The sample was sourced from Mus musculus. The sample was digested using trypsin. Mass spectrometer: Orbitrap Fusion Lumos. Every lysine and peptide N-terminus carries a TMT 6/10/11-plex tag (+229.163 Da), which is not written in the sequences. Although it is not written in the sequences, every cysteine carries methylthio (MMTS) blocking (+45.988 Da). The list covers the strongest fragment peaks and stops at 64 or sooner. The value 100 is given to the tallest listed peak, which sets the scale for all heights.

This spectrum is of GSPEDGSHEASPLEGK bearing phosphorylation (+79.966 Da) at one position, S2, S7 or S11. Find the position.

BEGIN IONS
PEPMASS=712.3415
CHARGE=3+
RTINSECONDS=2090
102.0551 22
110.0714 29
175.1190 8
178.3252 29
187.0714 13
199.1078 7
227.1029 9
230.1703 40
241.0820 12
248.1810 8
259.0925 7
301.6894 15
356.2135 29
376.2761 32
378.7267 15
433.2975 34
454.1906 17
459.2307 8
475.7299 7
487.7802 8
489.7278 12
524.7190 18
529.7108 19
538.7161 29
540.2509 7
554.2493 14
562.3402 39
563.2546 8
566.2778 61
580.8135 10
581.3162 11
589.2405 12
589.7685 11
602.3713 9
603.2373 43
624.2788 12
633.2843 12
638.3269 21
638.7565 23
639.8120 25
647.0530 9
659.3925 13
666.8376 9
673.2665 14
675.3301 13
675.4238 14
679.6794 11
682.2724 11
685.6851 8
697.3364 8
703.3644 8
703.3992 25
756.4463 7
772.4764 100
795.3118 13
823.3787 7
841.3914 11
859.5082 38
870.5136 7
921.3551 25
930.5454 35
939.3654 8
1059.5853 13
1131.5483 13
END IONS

The evidence from b2 at 454.1906 and b5 at 795.3118 fits S2 and not S7. The ions b9++ at 603.2373, y6 at 859.5082 and y7 at 930.5454 fit S2 and not S11. The residue carrying it is S2: GS[+79.9663]PEDGSHEASPLEGK.

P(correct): 99%
Peak annotations: 102.0551 -> E immonium; 110.0714 -> H immonium; 187.0714 -> internal EG; 199.1078 -> internal PE-CO; 227.1029 -> internal PE; 230.1703 -> cleaved tag; 356.2135 -> b2-H3PO4; 376.2761 -> y1; 433.2975 -> y2; 454.1906 -> b2; 489.7278 -> b8-H3PO4++; 529.7108 -> b8-H2O++; 538.7161 -> b8++; 554.2493 -> b9-H3PO4++; 562.3402 -> y3; 589.7685 -> b10-H3PO4++; 603.2373 -> b9++; 633.2843 -> b11-H3PO4++; 638.7565 -> b10++; 673.2665 -> b11-H2O++; 675.4238 -> y4; 679.6794 -> precursor-H3PO4+++; 682.2724 -> b11++; 697.3364 -> b5-H3PO4; 772.4764 -> y5; 795.3118 -> b5; 841.3914 -> b7-H3PO4; 859.5082 -> y6; 921.3551 -> b7-H2O; 930.5454 -> y7; 939.3654 -> b7; 1059.5853 -> y8